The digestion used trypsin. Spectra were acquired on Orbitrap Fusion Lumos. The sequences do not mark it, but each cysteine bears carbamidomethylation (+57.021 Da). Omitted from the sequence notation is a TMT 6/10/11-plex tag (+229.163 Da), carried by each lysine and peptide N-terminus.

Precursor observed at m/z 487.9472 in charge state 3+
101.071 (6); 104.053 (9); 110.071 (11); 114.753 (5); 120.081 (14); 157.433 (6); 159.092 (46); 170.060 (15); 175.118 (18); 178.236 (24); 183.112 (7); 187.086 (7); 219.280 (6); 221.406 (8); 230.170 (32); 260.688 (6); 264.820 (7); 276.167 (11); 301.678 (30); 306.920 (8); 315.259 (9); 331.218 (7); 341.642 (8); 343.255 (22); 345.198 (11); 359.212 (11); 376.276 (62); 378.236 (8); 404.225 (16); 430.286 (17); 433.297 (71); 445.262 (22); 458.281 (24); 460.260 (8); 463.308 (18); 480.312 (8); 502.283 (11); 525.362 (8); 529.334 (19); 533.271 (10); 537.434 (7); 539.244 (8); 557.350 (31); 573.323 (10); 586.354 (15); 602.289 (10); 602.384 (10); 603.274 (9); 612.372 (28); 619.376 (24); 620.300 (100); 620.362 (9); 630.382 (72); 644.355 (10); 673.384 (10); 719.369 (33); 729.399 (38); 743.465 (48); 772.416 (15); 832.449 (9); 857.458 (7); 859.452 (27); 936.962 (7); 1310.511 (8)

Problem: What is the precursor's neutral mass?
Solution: M = (m/z − 1.00728) × 3 = 1460.820 Da.

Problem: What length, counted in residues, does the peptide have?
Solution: A total of 10 residues.

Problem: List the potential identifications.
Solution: LWTLVSEQTR - 0.99

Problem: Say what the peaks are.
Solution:
ion	m/z
y1 +R	175.118
y2 +T	276.167
y3 +Q	404.225
y4 +E	533.271
y5 +S	620.300
y6 +V	719.369
y7 +L	832.449
b1 +L	343.255
b2 +W	529.334
b3 +T	630.382
b4 +L	743.465
y5-H2O	602.289
y5-NH3	603.274
b3-H2O	612.372
a1	315.259
a3	602.384
imm Q	101.071
imm W	159.092
tag ion	230.170

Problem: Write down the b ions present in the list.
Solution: b1, b2, b3 and b4.

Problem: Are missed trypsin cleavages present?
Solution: No site was missed.

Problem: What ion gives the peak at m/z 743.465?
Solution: m/z 743.465 is labelled b4, which refers to the first 4 residues (LWTL), charge 1+.